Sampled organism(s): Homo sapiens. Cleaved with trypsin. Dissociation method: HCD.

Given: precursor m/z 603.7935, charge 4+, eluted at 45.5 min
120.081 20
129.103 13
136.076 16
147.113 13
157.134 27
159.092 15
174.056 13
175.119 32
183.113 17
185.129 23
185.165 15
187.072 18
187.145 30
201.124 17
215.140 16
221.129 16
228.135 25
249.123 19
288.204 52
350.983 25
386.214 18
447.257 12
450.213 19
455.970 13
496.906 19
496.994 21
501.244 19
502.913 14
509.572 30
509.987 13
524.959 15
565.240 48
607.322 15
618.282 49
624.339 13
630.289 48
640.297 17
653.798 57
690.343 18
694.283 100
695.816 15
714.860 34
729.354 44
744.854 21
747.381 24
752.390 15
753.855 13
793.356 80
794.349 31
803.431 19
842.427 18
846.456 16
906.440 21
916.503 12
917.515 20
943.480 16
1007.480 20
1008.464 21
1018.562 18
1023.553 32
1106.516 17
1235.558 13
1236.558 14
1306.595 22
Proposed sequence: VQELHPESGEEAVTLVEDM(ox)QR (99%)
Molecular formula: C100H162N28O39S
From protein: Zinc finger protein 263 (ZNF263, O14978)
Species: Homo sapiens
Stretches of unproven order: V1-Q2, E3-H5, P6-E10, M19-Q20
Fragment matches: 694.283 (y5), 793.356 (y6), 653.798 (b12++), 618.282 (b11++), 630.289 (y5-CH4SO), 565.240 (y4), 729.354 (y6-CH4SO), 175.119 (y1), 228.135 (b2), 1306.595 (b12), 744.854 (b14-H2O++), 906.440 (y7), 1007.480 (y8), 501.244 (y4-CH4SO), 450.213 (y3), 386.214 (y3-CH4SO), 1106.516 (b10), 607.322 (b5), 1236.558 (b11 13C), 1235.558 (b11), 753.855 (b14++)